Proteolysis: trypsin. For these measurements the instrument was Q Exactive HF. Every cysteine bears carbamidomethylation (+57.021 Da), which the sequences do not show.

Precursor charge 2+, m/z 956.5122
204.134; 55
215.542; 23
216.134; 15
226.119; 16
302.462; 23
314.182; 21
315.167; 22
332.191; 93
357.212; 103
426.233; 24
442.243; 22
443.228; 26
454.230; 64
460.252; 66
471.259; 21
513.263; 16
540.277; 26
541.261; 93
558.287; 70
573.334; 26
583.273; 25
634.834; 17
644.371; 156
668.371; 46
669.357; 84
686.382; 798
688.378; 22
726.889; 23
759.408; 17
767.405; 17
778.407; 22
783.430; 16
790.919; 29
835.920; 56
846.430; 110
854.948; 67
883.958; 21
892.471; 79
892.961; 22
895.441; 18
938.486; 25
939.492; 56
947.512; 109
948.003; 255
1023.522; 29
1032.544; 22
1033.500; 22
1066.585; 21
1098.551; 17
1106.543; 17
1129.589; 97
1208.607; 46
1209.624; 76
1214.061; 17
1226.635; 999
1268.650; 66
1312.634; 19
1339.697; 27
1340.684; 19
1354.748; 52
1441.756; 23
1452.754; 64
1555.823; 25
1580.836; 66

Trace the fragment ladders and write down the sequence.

For precursor m/z 956.5122 and charge 2+: neutral mass 1911.010 Da.

y series, read from the C-terminus, starting from water plus a proton (19.018):
y2 204.134: +185.116 = a gap consistent with G + K
y3 332.191: +128.057 = Q
y4 460.252: +128.061 = Q
y5 573.334: +113.082 = L/I
y6 644.371: +71.037 = A
y7 759.408: +115.037 = D
y8 846.430: +87.022 = S
y10 1032.544: +186.114 = a gap consistent with S + V
y11 1129.589: +97.045 = P
y12 1226.635: +97.046 = P
y13 1354.748: +128.113 = K
y15 1555.823: +201.075 = a gap consistent with N + S
The last y ion falls 356.19 short of MH+, which corresponds to a stretch that the mass alone does not identify

b series, N-terminal residue first, counted from a proton (1.007):
b? 357.212: +356.205 = a stretch that the mass alone does not identify
b? 471.259: +114.047 = N
b? 558.287: +87.028 = S
b? 686.382: +128.095 = K
b? 783.430: +97.048 = P
b? 1066.585: +283.155 = a stretch that the mass alone does not identify
b? 1268.650: +202.065 = a gap consistent with A + M, or D + S
b? 1339.697: +71.047 = A
b? 1580.836: +241.139 = a gap consistent with L/I + Q
Step from the final b ion to the whole peptide (MH+ - H2O): 313.17 = a stretch that the mass alone does not identify

Reading, N- to C-terminus: (356.205 Da)NSKPP(186.114 Da)SDALQQ(185.116 Da) (unresolved stretches are given as masses). I and L are not distinguished.

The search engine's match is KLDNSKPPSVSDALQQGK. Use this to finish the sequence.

356.205 Da is KLD, whose residues add up to 356.206.
186.114 Da is SV, whose residues add up to 186.100.
185.116 Da is GK, whose residues add up to 185.116.
Whole peptide: calculated 1911.006 Da, measured 1911.010.

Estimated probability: 0.99
Annotation:
- 1226.635: y12+
- 686.382: b6+
- 948.003: parent-NH3++
- 644.371: y6+
- 846.430: y8+
- 947.512: parent-H2O++
- 357.212: b3+
- 1129.589: y11+
- 332.191: y3+
- 541.261: b5-NH3+
- 669.357: b6-NH3+
- 892.471: y17++
- 1209.624: y12-NH3+
- 558.287: b5+
- 854.948: b16++
- 1580.836: b15+
- 1268.650: b12+
- 460.252: y4+
- 1452.754: b14+
- 454.230: b4-NH3+
- 835.920: y16++
- 204.134: y2+
- 1354.748: y13+
- 1208.607: y12-H2O+
- 668.371: b6-H2O+
- 790.919: b15++
- 1339.697: b13+
- 443.228: y4-NH3+
- 540.277: b5-H2O+
- 573.334: y5+
- 1555.823: y15+
- 583.273: int(PPSVSD)
- 726.889: b14++
- 1441.756: y14+
- 315.167: y3-NH3+
- 442.243: y4-H2O+
- 778.407: y15++
- 1032.544: y10+
- 314.182: y3-H2O+
- 471.259: b4+
- 883.958: y17-NH3++
- 1066.585: b10+
- 634.834: b12++
- 759.408: y7+
- 783.430: b7+
- 216.134: int(SK)